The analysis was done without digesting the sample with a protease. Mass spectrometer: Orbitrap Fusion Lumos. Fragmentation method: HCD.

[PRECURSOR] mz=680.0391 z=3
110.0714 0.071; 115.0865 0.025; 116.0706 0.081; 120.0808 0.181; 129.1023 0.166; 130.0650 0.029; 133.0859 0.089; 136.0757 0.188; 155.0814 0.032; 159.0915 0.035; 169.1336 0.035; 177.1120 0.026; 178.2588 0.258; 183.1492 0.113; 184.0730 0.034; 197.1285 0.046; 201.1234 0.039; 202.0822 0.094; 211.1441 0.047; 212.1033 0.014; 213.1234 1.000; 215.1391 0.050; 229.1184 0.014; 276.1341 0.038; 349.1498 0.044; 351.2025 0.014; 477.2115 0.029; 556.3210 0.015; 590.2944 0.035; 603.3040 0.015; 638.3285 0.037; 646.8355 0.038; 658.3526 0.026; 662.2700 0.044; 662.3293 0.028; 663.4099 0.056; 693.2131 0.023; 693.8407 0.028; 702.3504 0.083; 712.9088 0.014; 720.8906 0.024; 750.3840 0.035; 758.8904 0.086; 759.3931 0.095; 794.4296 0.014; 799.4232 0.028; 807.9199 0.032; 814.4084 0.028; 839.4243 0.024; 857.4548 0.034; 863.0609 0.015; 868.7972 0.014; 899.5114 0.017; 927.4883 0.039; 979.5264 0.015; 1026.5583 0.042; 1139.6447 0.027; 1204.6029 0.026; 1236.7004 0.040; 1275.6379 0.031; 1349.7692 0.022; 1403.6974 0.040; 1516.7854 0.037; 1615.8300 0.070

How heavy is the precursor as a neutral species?
2037.095 Da [(m/z − 1.00728) × 3].

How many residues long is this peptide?
Number of residues: 18.

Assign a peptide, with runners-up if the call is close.
SNFQLEEISRAQLVPLPP, secure

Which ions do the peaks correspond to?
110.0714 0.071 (unknown); 115.0865 0.025 (unknown); 116.0706 0.081 (y1); 120.0808 0.181 (immonium F); 129.1023 0.166 (unknown); 130.0650 0.029 (unknown); 133.0859 0.089 (unknown); 136.0757 0.188 (unknown); 155.0814 0.032 (unknown); 159.0915 0.035 (unknown); 169.1336 0.035 (internal-VP-CO); 177.1120 0.026 (unknown); 178.2588 0.258 (unknown); 183.1492 0.113 (internal-PL-CO); 184.0730 0.034 (b2-H2O); 197.1285 0.046 (internal-VP); 201.1234 0.039 (internal-IS); 202.0822 0.094 (b2); 211.1441 0.047 (internal-PL); 212.1033 0.014 (unknown); 213.1234 1.000 (y2); 215.1391 0.050 (unknown); 229.1184 0.014 (unknown); 276.1341 0.038 (internal-FQ); 349.1498 0.044 (b3); 351.2025 0.014 (unknown); 477.2115 0.029 (b4); 556.3210 0.015 (unknown); 590.2944 0.035 (b5); 603.3040 0.015 (unknown); 638.3285 0.037 (b11^2); 646.8355 0.038 (unknown); 658.3526 0.026 (unknown); 662.2700 0.044 (unknown); 662.3293 0.028 (unknown); 663.4099 0.056 (unknown); 693.2131 0.023 (unknown); 693.8407 0.028 (b12-NH3^2); 702.3504 0.083 (b12^2); 712.9088 0.014 (unknown); 720.8906 0.024 (unknown); 750.3840 0.035 (b13-NH3^2); 758.8904 0.086 (b13^2); 759.3931 0.095 (b13^2+i); 794.4296 0.014 (unknown); 799.4232 0.028 (b14-H2O^2); 807.9199 0.032 (unknown); 814.4084 0.028 (unknown); 839.4243 0.024 (unknown); 857.4548 0.034 (unknown); 863.0609 0.015 (unknown); 868.7972 0.014 (unknown); 899.5114 0.017 (unknown); 927.4883 0.039 (unknown); 979.5264 0.015 (unknown); 1026.5583 0.042 (unknown); 1139.6447 0.027 (unknown); 1204.6029 0.026 (b10); 1236.7004 0.040 (unknown); 1275.6379 0.031 (b11); 1349.7692 0.022 (unknown); 1403.6974 0.040 (b12); 1516.7854 0.037 (b13); 1615.8300 0.070 (b14)

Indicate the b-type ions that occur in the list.
b2, b3, b4, b5, b10, b11, b12, b13 and b14.

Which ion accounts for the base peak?
Identity of m/z 213.1234: y2 - the last 2 residues (PP), charge 1+.

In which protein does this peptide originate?
Alpha-2-HS-glycoprotein (AHSG, P02765), residues 178 to 195.